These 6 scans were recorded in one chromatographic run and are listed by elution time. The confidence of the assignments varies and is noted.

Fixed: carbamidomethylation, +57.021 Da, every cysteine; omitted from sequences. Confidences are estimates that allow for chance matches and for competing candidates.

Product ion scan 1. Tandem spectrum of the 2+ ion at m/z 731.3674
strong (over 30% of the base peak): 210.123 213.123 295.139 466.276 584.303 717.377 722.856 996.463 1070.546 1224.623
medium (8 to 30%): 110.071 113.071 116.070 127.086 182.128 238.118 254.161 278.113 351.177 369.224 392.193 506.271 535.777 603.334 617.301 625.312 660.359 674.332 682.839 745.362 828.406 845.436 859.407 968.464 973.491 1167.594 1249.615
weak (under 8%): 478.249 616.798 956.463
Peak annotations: 506.271 -> y4, 660.359 -> y6 +PG, 717.377 -> y7 +G, 745.362 -> b7, 956.463 -> b10 +GPG, 392.193 -> y3-NH3, 722.856 -> parent-NH3++
Candidate peptides:
  MGARTEVGPGPFSR [low, 60%]
Neutral mass: 1460.720 Da

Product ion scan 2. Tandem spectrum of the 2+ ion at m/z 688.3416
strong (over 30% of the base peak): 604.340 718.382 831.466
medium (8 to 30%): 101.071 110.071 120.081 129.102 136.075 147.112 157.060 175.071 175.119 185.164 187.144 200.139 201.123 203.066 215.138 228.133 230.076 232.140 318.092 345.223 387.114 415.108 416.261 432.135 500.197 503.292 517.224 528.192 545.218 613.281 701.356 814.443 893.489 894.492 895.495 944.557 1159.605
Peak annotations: 175.119 -> y1 +R, 232.140 -> y2 +G, 345.223 -> y3 +L, 416.261 -> y4 +A, 503.292 -> y5 +S, 604.340 -> y6 +T, 718.382 -> y7 +N, 831.466 -> y8 +L, 944.557 -> y9 +L, 203.066 -> b2 +SD, 318.092 -> b3 +D, 432.135 -> b4 +N, 545.218 -> b5 +L, 701.356 -> y7-NH3, 814.443 -> y8-NH3, 415.108 -> b4-NH3, 528.192 -> b5-NH3, 175.071 -> a2, 517.224 -> a5, 200.139 -> internal-NL-CO, 228.133 -> internal-NL, 230.076 -> internal-DN
Candidate peptides:
  SDDNLLNTSALGR [high, 99%]
Error: -3.8 ppm | Taxon: Homo sapiens | Neutral mass: 1374.669 Da | Stretches of unproven order: S1-D2

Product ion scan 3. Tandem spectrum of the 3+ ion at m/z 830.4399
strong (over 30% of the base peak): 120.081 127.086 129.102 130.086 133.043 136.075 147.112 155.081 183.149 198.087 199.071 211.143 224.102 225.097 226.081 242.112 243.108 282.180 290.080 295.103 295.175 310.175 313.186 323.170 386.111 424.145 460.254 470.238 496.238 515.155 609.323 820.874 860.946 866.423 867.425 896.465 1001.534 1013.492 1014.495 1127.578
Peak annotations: 147.112 -> y1 +K, 860.946 -> y18++, 896.465 -> y19++ +A, 1001.534 -> y21++ +PL, 155.081 -> b2 +GP, 242.112 -> b3 +S, 129.102 -> y1-H2O, 130.086 -> y1-NH3, 224.102 -> b3-H2O, 323.170 -> b4-H2O, 470.238 -> b5-H2O, 127.086 -> a2, 282.180 -> internal-PLA, 313.186 -> internal-AALG, 120.081 -> imm(F), 133.043 -> imm(C(cam))
Candidate peptides:
  GPSVFPLAPSSKSTSGGTAALGCLVK [low, 60%]
Neutral mass: 2488.298 Da
Probably co-isolated: QNCELFEQLGEYK/2 at m/z 829.38, with 243.108 -> b2, 310.175 -> y2, 496.238 -> y4, 609.323 -> y5, 866.423 -> y7, 1013.492 -> y8

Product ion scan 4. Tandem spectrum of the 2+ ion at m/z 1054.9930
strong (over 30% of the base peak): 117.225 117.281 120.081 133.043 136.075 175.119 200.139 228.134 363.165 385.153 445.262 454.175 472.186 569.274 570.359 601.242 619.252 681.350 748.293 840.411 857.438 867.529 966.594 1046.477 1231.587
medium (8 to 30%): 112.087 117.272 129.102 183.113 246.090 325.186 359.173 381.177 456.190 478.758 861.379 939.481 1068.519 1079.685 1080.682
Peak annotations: 175.119 -> y1 +R, 445.262 -> y3 +NR, 857.438 -> y6 +PWE, 681.350 -> y10++, 385.153 -> b3 +(pyro)-QLC, 472.186 -> b4 +S, 619.252 -> b5 +F, 748.293 -> b6 +E, 861.379 -> b7 +I, 840.411 -> y6-NH3, 939.481 -> y7-NH3, 1068.519 -> y8-NH3, 1231.587 -> y9-NH3, 454.175 -> b4-H2O, 601.242 -> b5-H2O, 1046.477 -> parent-NH3++, 112.087 -> imm(R-NH3), 120.081 -> imm(F), 133.043 -> imm(C(cam)), 136.075 -> imm(Y)
Candidate peptides:
  (pyro)-QLCSFEIYEVPWENRR [high, 99%]
Error: -3.4 ppm | Taxon: Homo sapiens | Neutral mass: 2107.971 Da | Stretches of unproven order: Q1-C3, Y8-V10, P11-E13, N14-R15

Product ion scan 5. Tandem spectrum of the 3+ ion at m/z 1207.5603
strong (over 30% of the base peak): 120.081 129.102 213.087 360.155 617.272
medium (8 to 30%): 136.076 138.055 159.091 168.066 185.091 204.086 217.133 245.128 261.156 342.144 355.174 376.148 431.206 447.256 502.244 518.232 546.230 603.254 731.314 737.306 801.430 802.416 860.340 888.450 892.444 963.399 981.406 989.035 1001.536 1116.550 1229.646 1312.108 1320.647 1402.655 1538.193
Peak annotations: 261.156 -> y2 +KN, 447.256 -> y4 +SV, 801.430 -> y7 +PWA, 888.450 -> y8 +S, 1001.536 -> y9 +L, 1116.550 -> y10 +D, 1229.646 -> y11 +L, 1320.647 -> y23++, 213.087 -> b2 +DP, 360.155 -> b3 +F, 546.230 -> b4 +W, 617.272 -> b5 +A, 731.314 -> b6 +N, 981.406 -> b8 +SY, 1312.108 -> y23-NH3++, 342.144 -> b3-H2O, 963.399 -> b8-H2O, 185.091 -> a2, 217.133 -> internal-PF-CO, 245.128 -> internal-PF, 355.174 -> internal-PWA, 376.148 -> internal-PYD, 431.206 -> internal-PFW, 502.244 -> internal-PFWA, 120.081 -> imm(F), 136.076 -> imm(Y), 159.091 -> imm(W)
Candidate peptides:
  DPFWANSYPYDFVDCSAIDKLDLSPWASVKN [fairly high, 90%]
Error: -0.4 ppm | Taxon: Homo sapiens | Neutral mass: 3619.659 Da | Stretches of unproven order: D1-P2, S7-Y8, P9-K20, P25-A27, S28-V29, K30-N31

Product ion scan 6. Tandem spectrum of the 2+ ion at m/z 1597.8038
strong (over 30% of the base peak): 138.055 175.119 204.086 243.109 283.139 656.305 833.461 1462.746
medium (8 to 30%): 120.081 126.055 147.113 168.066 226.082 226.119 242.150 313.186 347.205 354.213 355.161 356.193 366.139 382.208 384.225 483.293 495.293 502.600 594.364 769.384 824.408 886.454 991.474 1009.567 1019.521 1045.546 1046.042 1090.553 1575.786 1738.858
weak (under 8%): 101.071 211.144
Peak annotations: 175.119 -> y1 +R, 833.461 -> y7, 1019.521 -> y9 +AD, 1090.553 -> y10 +A, 1462.746 -> y13 +PFQ, 1738.858 -> y15 +YL, 886.454 -> b8, 656.305 -> b6-H2O, 769.384 -> b7-H2O, 283.139 -> internal-PGQ, 356.193 -> internal-QVQ, 382.208 -> internal-PGQV, 495.293 -> internal-PGQVL, 101.071 -> imm(Q), 120.081 -> imm(F)
Candidate peptides:
  EYPGQVLVDDVLQYLPFQAADGQVQVFR [fairly high, 90%]
Error: -4.8 ppm | Taxon: Homo sapiens | Neutral mass: 3193.593 Da | Stretches of unproven order: E1-V8, D9-Q13, Y14-L15, P16-Q18, A20-D21, G22-F27

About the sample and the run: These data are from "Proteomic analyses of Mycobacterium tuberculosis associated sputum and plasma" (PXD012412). The study covers Mycobacterium tuberculosis and Homo sapiens. Proteomic survey of sputum and blood plasma from people with active tuberculosis, latent tuberculosis and healthy individuals, aiming to find biomarkers that distinguish infection outcomes. The sample: extract: FASP tryptic digest. Peptides were produced with trypsin as the protease. Spectra from Q Exactive, fragmentation method HCD.